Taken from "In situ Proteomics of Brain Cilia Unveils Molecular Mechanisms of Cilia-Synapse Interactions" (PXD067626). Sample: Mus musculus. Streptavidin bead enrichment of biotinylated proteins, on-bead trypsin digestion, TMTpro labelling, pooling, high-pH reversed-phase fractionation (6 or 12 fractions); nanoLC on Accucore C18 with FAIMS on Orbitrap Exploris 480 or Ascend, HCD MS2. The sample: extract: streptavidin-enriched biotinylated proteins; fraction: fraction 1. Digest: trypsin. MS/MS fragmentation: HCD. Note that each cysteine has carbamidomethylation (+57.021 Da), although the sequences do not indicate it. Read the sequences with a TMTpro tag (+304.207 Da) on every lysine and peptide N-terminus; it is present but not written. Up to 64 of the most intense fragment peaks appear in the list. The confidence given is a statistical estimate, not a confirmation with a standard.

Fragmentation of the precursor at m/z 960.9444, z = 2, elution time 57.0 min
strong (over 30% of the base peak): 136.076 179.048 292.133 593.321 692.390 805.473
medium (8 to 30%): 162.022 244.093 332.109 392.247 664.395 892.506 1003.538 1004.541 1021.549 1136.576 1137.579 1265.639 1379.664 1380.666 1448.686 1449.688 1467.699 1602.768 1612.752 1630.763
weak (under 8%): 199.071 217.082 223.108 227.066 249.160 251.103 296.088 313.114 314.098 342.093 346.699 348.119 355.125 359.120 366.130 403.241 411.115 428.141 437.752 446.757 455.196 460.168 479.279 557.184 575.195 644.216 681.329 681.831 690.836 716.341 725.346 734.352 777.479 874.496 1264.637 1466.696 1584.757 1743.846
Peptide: SSNVLSEDQDSYLC (confidence 99%)
Chemical formula: C73[13C]7H126N18[15N]2O32S; Monoisotopic mass: 1919.8743 Da; Error: -0.0 ppm; Explained intensity: 75%; Bond coverage: 13 of 13; Order not shown by the fragments: none
Ions assigned:
m/z 805.473: b5
m/z 179.048: y1
m/z 692.390: b4
m/z 292.133: y2
m/z 136.076: immonium Y
m/z 593.321: b3
m/z 1137.579: b8 13C
m/z 892.506: b6
m/z 1021.549: b7
m/z 1136.576: b8
m/z 664.395: a4
m/z 244.093: int(DQ)
m/z 1004.541: b7-H2O 13C
m/z 1379.664: b10
m/z 1448.686: b11-H2O
m/z 392.247: b1
m/z 1003.538: b7-H2O
m/z 332.109: int(SED)
m/z 359.120: int(DQD)
m/z 874.496: b6-H2O
m/z 217.082: int(SE)
m/z 1466.696: b11
m/z 223.108: int(SY-CO)
m/z 1264.637: b9
m/z 251.103: int(SY)
m/z 479.279: b2
m/z 777.479: a5
m/z 348.119: int(DSY-H2O)
m/z 460.168: int(SEDQ)
m/z 314.098: int(SED-H2O)
m/z 366.130: int(DSY)
m/z 455.196: y3
m/z 199.071: int(SE-H2O)